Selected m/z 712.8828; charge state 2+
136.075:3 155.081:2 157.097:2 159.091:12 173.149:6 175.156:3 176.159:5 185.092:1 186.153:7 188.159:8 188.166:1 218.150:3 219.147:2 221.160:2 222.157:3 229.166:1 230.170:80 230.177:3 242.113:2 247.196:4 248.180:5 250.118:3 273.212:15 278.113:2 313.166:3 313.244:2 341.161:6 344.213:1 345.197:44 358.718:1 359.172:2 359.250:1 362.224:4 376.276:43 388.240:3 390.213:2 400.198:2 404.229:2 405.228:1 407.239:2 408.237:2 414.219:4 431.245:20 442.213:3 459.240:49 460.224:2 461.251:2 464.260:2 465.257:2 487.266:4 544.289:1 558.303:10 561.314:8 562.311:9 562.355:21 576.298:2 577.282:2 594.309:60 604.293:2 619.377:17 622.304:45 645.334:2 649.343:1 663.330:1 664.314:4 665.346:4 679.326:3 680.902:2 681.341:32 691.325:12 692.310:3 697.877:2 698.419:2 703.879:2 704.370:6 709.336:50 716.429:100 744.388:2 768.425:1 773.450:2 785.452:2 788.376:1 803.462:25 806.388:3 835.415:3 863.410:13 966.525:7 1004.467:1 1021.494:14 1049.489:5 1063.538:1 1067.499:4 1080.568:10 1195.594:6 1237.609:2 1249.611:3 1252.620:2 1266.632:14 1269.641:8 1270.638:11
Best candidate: [TMT6plex]-DNYSPGWK[TMT6plex] (0.99)
Mods: a TMT 6/10/11-plex tag on the N-terminus and a TMT 6/10/11-plex tag on K8 | Monoisotopic mass: 1423.7502 Da | Explained intensity: 77% | Backbone bonds with an ion: 7 of 7 | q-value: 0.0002 | Precursor neutral mass: 1423.751 Da | Order not fixed by the main ion series: none
Peaks accounted for: 136.075 (imm(Y)); 155.081 (PG internal); 157.097 (SP-CO internal); 159.091 (imm(W)); 185.092 (SP internal); 230.170 (intact tag); 242.113 (SPG internal); 250.118 (NY-CO internal); 278.113 (NY internal); 341.161 (PGW internal); 345.197 (b1); 358.718 (y4 2+); 359.250 (y1-NH3); 376.276 (y1); 431.245 (a2); 442.213 (b2-NH3); 459.240 (b2); 562.355 (y2); 594.309 (a3); 604.293 (b3-H2O); 619.377 (y3); 622.304 (b3); 681.341 (a4); 691.325 (b4-H2O); 692.310 (b4-NH3); 698.419 (y4-H2O); 703.879 (precursor-H2O 2+); 704.370 (precursor-NH3 2+); 709.336 (b4); 716.429 (y4); 785.452 (y5-H2O); 788.376 (b5-H2O); 803.462 (y5); 806.388 (b5); 835.415 (a6); 863.410 (b6); 966.525 (y6); 1021.494 (a7); 1049.489 (b7); 1063.538 (y7-NH3); 1080.568 (y7)

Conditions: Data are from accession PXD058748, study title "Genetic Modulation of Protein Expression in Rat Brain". Species of origin: Rattus norvegicus. Experimental condition: material: whole brain. Peptides were generated by digestion with trypsin. Setup: Orbitrap Fusion, HCD.